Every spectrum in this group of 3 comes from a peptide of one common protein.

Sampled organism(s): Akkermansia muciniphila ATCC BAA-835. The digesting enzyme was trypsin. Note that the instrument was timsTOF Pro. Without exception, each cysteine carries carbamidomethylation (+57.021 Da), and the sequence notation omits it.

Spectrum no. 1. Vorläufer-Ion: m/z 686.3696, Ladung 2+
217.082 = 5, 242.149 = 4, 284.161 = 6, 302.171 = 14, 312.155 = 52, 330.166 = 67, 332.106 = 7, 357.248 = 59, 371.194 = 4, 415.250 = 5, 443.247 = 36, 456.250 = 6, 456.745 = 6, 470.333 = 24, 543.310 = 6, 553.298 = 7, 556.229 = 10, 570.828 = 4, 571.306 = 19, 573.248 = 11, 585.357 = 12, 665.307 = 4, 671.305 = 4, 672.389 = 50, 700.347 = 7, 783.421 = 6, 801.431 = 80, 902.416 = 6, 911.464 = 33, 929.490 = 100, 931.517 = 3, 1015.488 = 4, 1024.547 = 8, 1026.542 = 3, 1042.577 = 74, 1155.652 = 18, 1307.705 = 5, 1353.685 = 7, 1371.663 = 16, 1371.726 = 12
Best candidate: DTILQESDLPIK [confident, 99%]
Peak labels: 929.490 (y_8), 801.431 (y_7), 1042.577 (y_9), 330.166 (b_3), 357.248 (y_3), 312.155 (b_3-H2O), 672.389 (y_6), 443.247 (b_4), 470.333 (y_4), 571.306 (b_5), 1155.652 (y_10), 302.171 (a_3), 1371.726 (parent), 585.357 (y_5), 553.298 (b_5-H2O), 332.106 (int ESD), 700.347 (b_6), 783.421 (y_7-H2O), 543.310 (a_5), 217.082 (b_2), 415.250 (a_4), 1015.488 (b_9), 242.149 (int LQ)

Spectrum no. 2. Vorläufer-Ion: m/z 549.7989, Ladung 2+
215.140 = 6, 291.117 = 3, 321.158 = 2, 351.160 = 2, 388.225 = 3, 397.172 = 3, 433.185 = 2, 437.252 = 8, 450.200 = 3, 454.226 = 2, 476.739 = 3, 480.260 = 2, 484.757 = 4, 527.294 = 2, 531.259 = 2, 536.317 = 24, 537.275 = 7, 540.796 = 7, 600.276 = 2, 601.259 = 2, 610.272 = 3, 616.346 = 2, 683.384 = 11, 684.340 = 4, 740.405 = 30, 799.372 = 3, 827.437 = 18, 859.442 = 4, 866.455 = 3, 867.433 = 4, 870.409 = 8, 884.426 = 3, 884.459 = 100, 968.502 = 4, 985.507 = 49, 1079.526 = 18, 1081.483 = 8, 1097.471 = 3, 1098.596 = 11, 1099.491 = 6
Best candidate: ITGSGFVVYR [confident, 99%]
Peak labels: 884.459 (y_8), 985.507 (y_9), 740.405 (y_6), 536.317 (y_4), 827.437 (y_7), 683.384 (y_5), 1098.596 (parent), 437.252 (y_3), 540.796 (parent-H2O++), 215.140 (b_2), 867.433 (y_8-NH3), 866.455 (y_8-H2O), 321.158 (y_2-NH3)
Further peaks fit a co-eluting peptide: QVADFGASFR (2+, m/z 549.27): 537.275 (y_5), 684.340 (y_6), 799.372 (y_7), 870.409 (y_8)

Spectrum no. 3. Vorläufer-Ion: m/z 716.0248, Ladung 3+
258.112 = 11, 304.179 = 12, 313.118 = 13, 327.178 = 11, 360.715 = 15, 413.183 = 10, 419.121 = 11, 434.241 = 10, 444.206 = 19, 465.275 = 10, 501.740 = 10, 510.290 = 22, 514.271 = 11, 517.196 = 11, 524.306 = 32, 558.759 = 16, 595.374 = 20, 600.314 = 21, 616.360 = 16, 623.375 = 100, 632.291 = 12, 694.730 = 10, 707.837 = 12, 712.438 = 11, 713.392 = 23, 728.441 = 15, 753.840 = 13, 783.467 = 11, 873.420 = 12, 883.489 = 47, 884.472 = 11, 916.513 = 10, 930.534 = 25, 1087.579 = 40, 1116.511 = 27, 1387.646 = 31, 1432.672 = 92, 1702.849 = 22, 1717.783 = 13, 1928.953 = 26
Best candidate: IPEALVPYFGADCIRPEQA [confident, 99%]
Peak labels: 623.375 (b_6), 883.489 (b_8), 1087.579 (b_10), 524.306 (b_5), 1116.511 (y_10), 1928.953 (b_17), 713.392 (y_6), 1702.849 (b_15), 510.290 (int PEALV), 600.314 (y_5), 444.206 (y_4), 558.759 (y_10++), 753.840 (y_13-NH3++), 873.420 (y_7), 632.291 (y_11++)

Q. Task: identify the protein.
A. Serine--tRNA ligase (serS, B2UPP6).

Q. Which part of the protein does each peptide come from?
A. ITGSGFVVYR (158-167), DTILQESDLPIK (242-253), IPEALVPYFGADCIRPEQA (408-426).

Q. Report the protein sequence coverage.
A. Residues covered: 41; residues in the protein: 426; coverage: 10%.